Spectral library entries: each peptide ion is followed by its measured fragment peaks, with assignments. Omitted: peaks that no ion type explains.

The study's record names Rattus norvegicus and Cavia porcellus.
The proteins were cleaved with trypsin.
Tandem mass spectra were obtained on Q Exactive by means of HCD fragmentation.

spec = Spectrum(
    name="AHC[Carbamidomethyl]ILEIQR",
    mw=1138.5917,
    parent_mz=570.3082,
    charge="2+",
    ions=[(84.045,21,"immonium E-H2O"),(86.097,100,"immonium L/I"),(101.072,12,"immonium Q"),(102.056,11,"immonium E"),(110.072,70,"immonium H"),(112.087,6,"immonium R-NH3"),(133.044,6,"immonium C(cam)"),(158.093,8,"y1-NH3"),(175.120,35,"y1"),(181.110,15,"a2"),(209.104,39,"b2"),(369.135,8,"b3"),(416.263,5,"y3"),(658.393,5,"y5"),(931.506,5,"y7")]
)
Reliability: 99%